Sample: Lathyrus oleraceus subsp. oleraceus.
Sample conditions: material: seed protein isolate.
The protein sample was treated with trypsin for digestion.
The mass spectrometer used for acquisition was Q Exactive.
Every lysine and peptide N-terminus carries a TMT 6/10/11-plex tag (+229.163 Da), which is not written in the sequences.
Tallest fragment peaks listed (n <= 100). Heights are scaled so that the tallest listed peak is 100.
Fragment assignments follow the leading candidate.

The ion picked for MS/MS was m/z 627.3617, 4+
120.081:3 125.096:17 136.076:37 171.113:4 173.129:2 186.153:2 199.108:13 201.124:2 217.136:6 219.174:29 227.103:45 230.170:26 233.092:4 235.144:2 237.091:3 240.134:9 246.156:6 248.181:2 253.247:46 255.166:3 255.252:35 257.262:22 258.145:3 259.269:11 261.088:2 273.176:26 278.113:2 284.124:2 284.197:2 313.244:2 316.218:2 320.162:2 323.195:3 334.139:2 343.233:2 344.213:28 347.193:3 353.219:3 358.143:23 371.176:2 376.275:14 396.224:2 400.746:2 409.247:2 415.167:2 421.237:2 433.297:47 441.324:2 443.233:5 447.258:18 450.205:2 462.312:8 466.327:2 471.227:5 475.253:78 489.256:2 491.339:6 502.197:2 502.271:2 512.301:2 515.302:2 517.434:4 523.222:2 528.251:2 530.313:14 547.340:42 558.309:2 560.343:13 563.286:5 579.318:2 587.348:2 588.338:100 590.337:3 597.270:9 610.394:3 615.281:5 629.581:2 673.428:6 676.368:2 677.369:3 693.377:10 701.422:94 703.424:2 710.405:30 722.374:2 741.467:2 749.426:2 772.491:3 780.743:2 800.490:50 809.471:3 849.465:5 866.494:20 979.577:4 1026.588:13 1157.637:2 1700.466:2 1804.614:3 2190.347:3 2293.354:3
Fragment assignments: 136.076 (imm Y); 171.113 (int IG); 173.129 (int SI-CO); 199.108 (int PE-CO); 201.124 (int SI); 227.103 (int PE); 230.170 (cleaved tag); 240.134 (int IGS-H2O); 258.145 (int IGS); 261.088 (int EM); 278.113 (int YN); 284.197 (int IIG); 316.218 (a1); 320.162 (int GVY); 344.213 (b1); 347.193 (y4-NH3++); 358.143 (int PEM); 376.275 (y1); 433.297 (y2); 447.258 (a2); 471.227 (int PEMI); 475.253 (b2); 528.251 (int PEMIG); 530.313 (y3-NH3); 547.340 (y3); 560.343 (a3); 588.338 (b3); 615.281 (int PEMIGS); 673.428 (a4); 693.377 (y4-NH3); 701.422 (b4); 710.405 (y4); 772.491 (a5); 800.490 (b5); 809.471 (y5); 849.465 (y6-NH3); 866.494 (y6); 979.577 (y7); 1026.588 (b7)
Ranking:
* NMIIVPEMIGSIIGVYNGK - 99%
Modified residues: only the fixed ones
Chemical formula: C108[13C]8H194N24[15N]2O30S2
Matched intensity: 70%
Bonds covered: 13 of 18
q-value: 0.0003
Stretches of unproven order: P6-E7, M8-I12